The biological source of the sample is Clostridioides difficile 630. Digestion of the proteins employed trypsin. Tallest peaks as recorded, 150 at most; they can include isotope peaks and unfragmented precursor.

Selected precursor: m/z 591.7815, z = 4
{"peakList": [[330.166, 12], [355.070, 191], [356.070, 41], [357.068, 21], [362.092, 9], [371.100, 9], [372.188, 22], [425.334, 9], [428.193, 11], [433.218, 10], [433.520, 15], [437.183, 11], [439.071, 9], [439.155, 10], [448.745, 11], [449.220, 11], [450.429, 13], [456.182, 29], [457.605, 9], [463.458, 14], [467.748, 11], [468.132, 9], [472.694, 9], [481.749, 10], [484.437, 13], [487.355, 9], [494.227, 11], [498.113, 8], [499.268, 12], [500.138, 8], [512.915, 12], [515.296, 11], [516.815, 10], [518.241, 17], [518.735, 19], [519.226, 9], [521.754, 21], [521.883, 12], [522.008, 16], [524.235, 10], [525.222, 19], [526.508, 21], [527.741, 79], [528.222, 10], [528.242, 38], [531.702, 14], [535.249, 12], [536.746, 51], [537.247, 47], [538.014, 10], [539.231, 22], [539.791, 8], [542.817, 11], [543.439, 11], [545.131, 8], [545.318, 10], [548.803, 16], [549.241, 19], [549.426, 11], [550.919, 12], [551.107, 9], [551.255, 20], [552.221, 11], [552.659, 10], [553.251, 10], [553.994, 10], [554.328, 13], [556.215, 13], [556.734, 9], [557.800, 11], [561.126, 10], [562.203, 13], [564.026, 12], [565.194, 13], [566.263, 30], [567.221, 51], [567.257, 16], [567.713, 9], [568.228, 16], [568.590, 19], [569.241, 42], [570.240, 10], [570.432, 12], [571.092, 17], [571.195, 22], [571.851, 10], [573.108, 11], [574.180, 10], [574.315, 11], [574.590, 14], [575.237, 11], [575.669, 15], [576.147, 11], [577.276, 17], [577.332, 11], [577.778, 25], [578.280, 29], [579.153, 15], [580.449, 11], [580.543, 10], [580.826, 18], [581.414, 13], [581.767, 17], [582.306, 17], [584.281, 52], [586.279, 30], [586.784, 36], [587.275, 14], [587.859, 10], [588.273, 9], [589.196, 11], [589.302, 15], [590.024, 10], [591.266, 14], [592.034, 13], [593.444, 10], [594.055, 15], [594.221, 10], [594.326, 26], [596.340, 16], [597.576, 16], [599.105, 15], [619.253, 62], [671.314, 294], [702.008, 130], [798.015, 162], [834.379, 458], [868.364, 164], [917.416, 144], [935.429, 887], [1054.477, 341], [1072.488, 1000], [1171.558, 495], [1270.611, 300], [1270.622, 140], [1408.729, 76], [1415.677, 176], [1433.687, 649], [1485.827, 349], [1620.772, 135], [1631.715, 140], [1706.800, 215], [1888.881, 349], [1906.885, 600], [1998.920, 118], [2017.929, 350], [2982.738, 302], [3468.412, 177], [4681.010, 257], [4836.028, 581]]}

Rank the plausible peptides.
SELQEASWYVVHTYSGHENK
Estimated confidence: secure
Alternative assignments: nothing close

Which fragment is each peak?
- y_5, 584.281
- y_6, 671.314
- y_7, 834.379
- y_8, 935.429
- y_9, 1072.488
- y_9^2+, 536.746
- y_10, 1171.558
- y_10^2+, 586.279
- y_11, 1270.622
- y_12, 1433.687
- y_14, 1706.800
- y_16, 1906.885
- b_3, 330.166
- y_3-18, 372.188
- y_5-17, 567.257
- y_8-18, 917.416
- y_9-18, 1054.477
- y_9-18^2+, 527.741
- y_10-18^2+, 577.276
- y_12-18, 1415.677
- y_16-18, 1888.881
- y_17-17, 2017.929
- internal SWY, 437.183
- internal WYV, 449.220
- internal YVVH, 499.268
- y_9-18^2+ M+1, 528.242
- y_9^2+ M+1, 537.247
- y_10^2+ M+1, 586.784

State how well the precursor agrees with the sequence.
The m/z should be 591.7777 in theory, so the error is +6.4 ppm.